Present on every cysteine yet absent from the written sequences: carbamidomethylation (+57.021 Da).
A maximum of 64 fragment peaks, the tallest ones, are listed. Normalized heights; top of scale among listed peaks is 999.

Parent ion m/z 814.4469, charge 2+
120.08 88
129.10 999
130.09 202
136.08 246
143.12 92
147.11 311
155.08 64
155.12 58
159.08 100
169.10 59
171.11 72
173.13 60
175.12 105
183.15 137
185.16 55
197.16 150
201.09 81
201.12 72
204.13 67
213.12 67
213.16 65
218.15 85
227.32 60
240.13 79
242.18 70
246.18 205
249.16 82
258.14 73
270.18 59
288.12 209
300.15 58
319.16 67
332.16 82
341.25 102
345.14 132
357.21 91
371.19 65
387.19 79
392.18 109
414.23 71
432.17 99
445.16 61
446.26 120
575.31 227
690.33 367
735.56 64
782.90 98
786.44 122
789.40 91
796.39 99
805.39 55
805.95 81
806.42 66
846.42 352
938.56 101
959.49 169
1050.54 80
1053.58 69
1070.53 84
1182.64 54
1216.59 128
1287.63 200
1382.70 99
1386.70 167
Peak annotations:
mz,ion
147.11,y1
246.18,y2
446.26,y4
575.31,y5
690.33,y6
789.40,y7
846.42,y8
959.49,y9
1216.59,y11
1287.63,y12
1386.70,y13
242.18,b2
341.25,b3
938.56,b9
1053.58,b10
1182.64,b11
1382.70,b13
129.10,y1-18
130.09,y1-17
357.21,y3-18
1070.53,y10-17
143.12,int VA-28
171.11,int VA
185.16,int IV-28
201.09,int AE
213.16,int IV
270.18,int LGV
300.15,int VAE
371.19,int EQL
445.16,int N[Deamidated]EAE
Sequence: KIVAEQLGVN[Deamidated]EAEVK
Match probability: 99%
Elemental formula: C71H122N18O25; Theoretical neutral mass: 1626.8829 Da; Mass error: -2.2 ppm; Explained intensity: 60%; Backbone bonds with an ion: 11 of 14; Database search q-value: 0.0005

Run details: The protein sample was treated with trypsin for digestion. Setup: Q Exactive Plus, HCD.